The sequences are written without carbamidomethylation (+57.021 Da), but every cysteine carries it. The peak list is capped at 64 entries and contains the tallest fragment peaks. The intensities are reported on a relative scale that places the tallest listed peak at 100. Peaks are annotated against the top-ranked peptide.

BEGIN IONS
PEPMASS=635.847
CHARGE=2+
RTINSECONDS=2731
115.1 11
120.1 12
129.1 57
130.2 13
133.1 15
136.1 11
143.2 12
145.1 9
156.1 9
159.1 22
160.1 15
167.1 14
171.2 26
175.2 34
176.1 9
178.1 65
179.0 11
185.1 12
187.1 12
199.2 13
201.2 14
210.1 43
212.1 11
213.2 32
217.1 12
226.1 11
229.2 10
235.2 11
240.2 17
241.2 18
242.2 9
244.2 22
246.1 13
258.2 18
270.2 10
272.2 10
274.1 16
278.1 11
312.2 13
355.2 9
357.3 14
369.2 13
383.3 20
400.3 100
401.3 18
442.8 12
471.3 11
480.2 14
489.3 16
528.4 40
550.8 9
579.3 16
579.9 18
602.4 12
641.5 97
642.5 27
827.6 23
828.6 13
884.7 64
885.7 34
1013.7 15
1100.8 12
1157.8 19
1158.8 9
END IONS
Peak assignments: 400.3 -> y(4), 641.5 -> y(6), 884.7 -> y(8), 528.4 -> y(5), 175.2 -> y(1), 885.7 -> y(8) isotope, 642.5 -> y(6) isotope, 171.2 -> b(2), 827.6 -> y(7), 159.1 -> W immonium, 383.3 -> y(4)-NH3, 1157.8 -> y(11), 401.3 -> y(4) isotope, 258.2 -> b(3), 240.2 -> b(3)-H2O, 579.3 -> y(11)^2+, 1013.7 -> y(9), 828.6 -> y(7) isotope, 246.1 -> y(2), 369.2 -> b(4)-H2O, 143.2 -> a(2), 602.4 -> a(6), 442.8 -> y(8)^2+, 229.2 -> y(2)-NH3, 550.8 -> y(10)^2+, 1158.8 -> y(11) isotope
Top hit: LGSEGWLKPGAR
How sure: 0.99
Intensity explained: 53%
Peptide ends: one end was not made by the enzyme

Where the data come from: Proteins were digested with trypsin. Fragmented by HCD. The fragment scans are low resolution (about ±0.5 m/z).